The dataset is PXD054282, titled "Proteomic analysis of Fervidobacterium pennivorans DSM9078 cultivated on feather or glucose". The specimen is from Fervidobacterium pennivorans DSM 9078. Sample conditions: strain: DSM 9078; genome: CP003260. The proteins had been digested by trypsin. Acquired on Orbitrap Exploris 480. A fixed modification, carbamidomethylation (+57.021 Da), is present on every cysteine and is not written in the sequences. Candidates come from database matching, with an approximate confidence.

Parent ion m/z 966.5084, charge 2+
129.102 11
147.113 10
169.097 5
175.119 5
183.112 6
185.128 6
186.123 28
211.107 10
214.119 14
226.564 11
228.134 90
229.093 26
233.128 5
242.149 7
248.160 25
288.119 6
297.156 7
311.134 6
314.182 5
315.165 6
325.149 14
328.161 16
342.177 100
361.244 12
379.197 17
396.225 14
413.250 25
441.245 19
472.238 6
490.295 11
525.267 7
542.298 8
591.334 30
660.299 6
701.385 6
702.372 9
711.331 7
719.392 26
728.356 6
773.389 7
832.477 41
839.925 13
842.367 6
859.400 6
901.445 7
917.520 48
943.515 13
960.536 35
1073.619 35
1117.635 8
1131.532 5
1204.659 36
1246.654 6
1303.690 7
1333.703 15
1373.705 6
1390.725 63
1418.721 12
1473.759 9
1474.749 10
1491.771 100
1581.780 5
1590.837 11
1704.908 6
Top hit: LNNVTGEMLQLQTEITK
Reliability: very high, 99%
Other contenders: n/a
Modified residues: none; Elemental formula: C82H142N22O29S; Theoretical neutral mass: 1931.0034 Da; Precursor error: -0.6 ppm; Explained intensity: 81%; Cleavages seen: 14 of 16; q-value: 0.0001; Order taken from the database: L1-N2, T13-E14
Peak identities: 147.113 [y1], 248.160 [y2], 361.244 [y3], 591.334 [y5], 719.392 [y6], 832.477 [y7], 960.536 [y8], 1073.619 [y9], 1204.659 [y10], 1333.703 [y11], 1390.725 [y12], 1491.771 [y13], 1590.837 [y14], 228.134 [b2], 342.177 [b3], 441.245 [b4], 542.298 [b5], 728.356 [b7], 859.400 [b8], 129.102 [y1-H2O], 701.385 [y6-H2O], 702.372 [y6-NH3], 943.515 [y8-NH3], 1373.705 [y12-NH3], 1473.759 [y13-H2O], 1474.749 [y13-NH3], 901.445 [y16-NH3++], 211.107 [b2-NH3], 325.149 [b3-NH3], 525.267 [b5-NH3], 711.331 [b7-NH3], 842.367 [b8-NH3], 314.182 [a3], 413.250 [a4], 186.123 [NV-CO internal], 214.119 [NV internal], 229.093 [NN internal], 242.149 [LQ internal], 288.119 [TGE internal], 297.156 [NVT-H2O internal], 315.165 [NVT internal], 328.161 [NNV internal], 472.238 [LQTE internal]
Likely also present: ALAPYDGESIPGGYAIALR, charge 2, m/z 967.50; its peaks: 175.119 [y1], 185.128 [b2], 917.520 [y9], 1117.635 [y11], 1418.721 [y14], 1581.780 [y15]